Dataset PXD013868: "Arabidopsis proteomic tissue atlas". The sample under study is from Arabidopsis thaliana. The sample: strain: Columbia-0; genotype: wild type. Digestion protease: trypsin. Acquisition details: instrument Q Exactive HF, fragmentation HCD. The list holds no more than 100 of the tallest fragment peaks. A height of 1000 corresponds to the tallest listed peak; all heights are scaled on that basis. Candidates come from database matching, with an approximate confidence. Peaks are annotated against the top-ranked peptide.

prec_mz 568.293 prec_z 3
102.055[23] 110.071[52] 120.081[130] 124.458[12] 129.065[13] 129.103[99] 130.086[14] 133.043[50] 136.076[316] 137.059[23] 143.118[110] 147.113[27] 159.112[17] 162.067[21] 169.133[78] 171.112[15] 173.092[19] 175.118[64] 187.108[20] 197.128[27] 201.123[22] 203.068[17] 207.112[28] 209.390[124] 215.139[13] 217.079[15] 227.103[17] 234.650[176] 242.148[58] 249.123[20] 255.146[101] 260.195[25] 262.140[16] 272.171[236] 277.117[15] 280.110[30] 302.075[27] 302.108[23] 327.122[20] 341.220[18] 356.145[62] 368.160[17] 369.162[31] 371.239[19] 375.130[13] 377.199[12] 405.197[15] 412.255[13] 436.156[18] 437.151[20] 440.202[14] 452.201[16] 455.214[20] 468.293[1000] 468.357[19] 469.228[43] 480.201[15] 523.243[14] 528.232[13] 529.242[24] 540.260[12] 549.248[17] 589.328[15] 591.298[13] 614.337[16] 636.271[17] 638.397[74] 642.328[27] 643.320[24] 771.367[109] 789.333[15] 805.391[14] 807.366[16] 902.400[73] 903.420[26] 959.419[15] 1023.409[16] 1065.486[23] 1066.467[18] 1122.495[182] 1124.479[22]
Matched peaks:
  175.118 y1 +R
  272.171 y2 +P
  371.239 y3 +V
  468.293 y4 +P
  234.650 y4^2+
  638.397 y6 +GI
  529.242 b4
  642.328 b5 +L
  771.367 b6 +E
  902.400 b7 +M
  1065.486 b8 +Y
  1122.495 b9 +G
  255.146 y2-17
  143.118 internal GI-28
  169.133 internal PV-28
  171.112 internal GI
  197.128 internal PV
  102.055 immonium E
  110.071 immonium H
  136.076 immonium Y
Ranking:
- VYEHLEMYGIPVPR - 99%
Intensity explained: 64%; Bonds covered: 10 of 13; Precursor neutral mass: 1701.857 Da; Residues whose order the peaks leave open: V1-H4